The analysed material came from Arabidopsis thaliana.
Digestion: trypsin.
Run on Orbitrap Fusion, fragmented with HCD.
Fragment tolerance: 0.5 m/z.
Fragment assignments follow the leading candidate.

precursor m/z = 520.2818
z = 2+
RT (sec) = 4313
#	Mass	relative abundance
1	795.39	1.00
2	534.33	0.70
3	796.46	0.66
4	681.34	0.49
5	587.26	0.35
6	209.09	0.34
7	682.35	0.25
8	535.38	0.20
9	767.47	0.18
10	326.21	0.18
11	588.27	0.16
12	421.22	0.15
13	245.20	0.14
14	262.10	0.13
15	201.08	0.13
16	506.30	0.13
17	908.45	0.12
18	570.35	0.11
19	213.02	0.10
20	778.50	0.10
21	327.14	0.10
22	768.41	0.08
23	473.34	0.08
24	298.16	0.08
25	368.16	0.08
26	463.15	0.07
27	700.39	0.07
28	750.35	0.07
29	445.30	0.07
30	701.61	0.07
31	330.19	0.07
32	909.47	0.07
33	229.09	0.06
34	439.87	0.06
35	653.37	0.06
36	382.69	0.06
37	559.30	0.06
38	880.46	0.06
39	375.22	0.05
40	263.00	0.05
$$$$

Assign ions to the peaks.
y2 (245.20) | y4 (506.30) | b2 (209.09) | b4 (421.22) | b5 (534.33) | b6 (681.34) | b7 (795.39) | b8 (908.45) | a6 (653.37) | a8 (880.46) | b5 13C (535.38) | b6 13C (682.35) | b7 13C (796.46) | b8 13C (909.47)

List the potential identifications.
AHPDIFNIL (very high, 99%)

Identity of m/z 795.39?
Assignment for m/z 795.39: b7, i.e. the first 7 residues (AHPDIFN), charge 1+.